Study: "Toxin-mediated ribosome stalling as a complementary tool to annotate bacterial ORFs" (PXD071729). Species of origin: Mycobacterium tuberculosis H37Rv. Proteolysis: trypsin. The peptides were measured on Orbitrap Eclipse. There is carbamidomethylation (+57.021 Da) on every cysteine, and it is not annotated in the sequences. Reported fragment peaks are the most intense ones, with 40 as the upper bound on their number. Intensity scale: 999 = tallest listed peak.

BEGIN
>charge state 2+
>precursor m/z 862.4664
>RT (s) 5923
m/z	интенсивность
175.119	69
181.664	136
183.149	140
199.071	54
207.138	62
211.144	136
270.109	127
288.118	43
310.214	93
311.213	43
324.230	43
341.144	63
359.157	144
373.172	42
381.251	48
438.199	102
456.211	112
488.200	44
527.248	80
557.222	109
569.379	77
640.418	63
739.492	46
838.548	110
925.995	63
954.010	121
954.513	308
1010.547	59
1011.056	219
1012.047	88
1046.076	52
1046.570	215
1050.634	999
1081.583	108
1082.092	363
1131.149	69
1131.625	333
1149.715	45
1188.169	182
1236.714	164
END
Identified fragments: 175.12 is y1; 569.38 is y5; 640.42 is y6; 739.49 is y7; 838.55 is y8; 1050.63 is y10; 1149.72 is y11; 1236.71 is y12; 288.12 is b3; 359.16 is b4; 488.20 is b5; 199.07 is b2-H2O; 270.11 is b3-H2O; 341.14 is b4-H2O; 557.22 is b6-H2O; 183.15 is int. PL-CO; 211.14 is int. PL; 324.23 is int. PLI; 373.17 is int. TAAE; 381.25 is int. VAPL
ID: DTAAESVPDVVAPLIAR
Chance of being right: 0.99
Other possibilities: none in contention
Mods: none | Elemental formula: C75H126N20O26 | Precursor error: +1.8 ppm | Backbone bonds with an ion: 10 of 16 | Organism: Mycobacterium tuberculosis